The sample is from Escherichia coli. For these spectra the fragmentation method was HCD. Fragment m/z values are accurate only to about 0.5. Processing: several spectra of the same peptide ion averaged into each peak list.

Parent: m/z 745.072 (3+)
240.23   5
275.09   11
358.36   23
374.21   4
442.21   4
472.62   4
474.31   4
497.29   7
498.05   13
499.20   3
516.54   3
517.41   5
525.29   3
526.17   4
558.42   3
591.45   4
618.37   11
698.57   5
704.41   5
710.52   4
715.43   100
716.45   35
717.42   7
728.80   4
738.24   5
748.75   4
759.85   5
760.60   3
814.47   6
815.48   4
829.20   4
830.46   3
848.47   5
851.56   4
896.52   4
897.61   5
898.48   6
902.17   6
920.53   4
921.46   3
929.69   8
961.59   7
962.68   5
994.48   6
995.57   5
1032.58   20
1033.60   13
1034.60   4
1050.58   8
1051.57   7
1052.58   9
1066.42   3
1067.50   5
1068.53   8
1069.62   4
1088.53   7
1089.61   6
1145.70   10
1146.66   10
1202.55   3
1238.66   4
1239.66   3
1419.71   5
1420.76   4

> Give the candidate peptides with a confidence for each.
- KELGYLGSLAIC(cam)NVPGSSLVR (99%)

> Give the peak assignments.
474.31 → y4
618.37 → y6 +GS
715.43 → y7 +P
358.36 → y7++
814.47 → y8 +V
1088.53 → y10 +C(cam)N
591.45 → b5
704.41 → b6 +L
848.47 → b8 +GS
961.59 → b9 +L
1032.58 → b10 +A
1145.70 → b11 +I
1419.71 → b13 +C(cam)N
710.52 → b13++
759.85 → b14++ +V
240.23 → b2-H2O
830.46 → b8-H2O
716.45 → y7 iso1
815.48 → y8 iso1
962.68 → b9 iso1
1033.60 → b10 iso1
1089.61 → y10 iso1
1420.76 → b13 iso1

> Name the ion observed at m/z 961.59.
It is b9 at m/z 961.59: the first 9 residues (KELGYLGSL), charge 1+.

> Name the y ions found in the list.
y4, y6, y7, y8 and y10.

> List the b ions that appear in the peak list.
b5, b6, b8, b9, b10, b11, b13 and b14.

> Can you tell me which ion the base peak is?
Identity of m/z 715.43: y7 - the last 7 residues (PGSSLVR), charge 1+.